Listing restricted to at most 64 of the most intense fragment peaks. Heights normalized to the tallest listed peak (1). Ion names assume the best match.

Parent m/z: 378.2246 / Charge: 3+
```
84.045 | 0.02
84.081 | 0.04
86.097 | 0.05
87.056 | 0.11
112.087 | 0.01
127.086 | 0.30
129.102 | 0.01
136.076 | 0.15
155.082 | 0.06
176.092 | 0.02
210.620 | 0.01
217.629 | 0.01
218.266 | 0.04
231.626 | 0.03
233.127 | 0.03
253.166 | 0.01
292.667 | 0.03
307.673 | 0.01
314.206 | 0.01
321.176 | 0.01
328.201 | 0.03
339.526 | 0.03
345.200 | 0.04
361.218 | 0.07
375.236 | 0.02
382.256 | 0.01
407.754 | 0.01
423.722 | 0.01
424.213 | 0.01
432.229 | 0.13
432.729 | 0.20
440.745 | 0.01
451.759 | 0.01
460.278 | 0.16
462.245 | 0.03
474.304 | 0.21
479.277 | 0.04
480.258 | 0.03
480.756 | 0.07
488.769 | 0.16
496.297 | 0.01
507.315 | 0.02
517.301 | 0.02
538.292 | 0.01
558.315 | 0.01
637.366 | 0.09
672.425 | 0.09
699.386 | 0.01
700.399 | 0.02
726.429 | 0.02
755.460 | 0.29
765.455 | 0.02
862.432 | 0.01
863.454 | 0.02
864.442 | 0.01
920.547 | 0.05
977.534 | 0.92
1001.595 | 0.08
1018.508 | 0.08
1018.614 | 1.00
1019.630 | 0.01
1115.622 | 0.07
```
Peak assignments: y8 at 1018.614, y4 at 474.304, imm Y at 136.076, a1 at 87.056, y5 at 637.366, y8-NH3 at 1001.595, y3 at 361.218, imm L/I at 86.097, b4-NH3 at 479.277, imm K-NH3 at 84.081, b3-NH3²⁺ at 176.092, y6 at 765.455, b4 at 496.297, imm R-NH3 at 112.087, internal PRK at 382.256, b5-H2O²⁺ at 321.176
Putative peptide: NPRKYLRSV (0.99)
Modified residues: none
Chemical formula: C50H85N17O13
Error: +0.6 ppm
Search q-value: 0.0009
Neutral mass: 1131.652 Da

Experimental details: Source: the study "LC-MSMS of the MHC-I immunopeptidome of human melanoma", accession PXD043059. Sample from Homo sapiens. The sample: extract: MHC class I immunoprecipitated peptides. Protease digestion: not performed. The instrument used was orbitrap.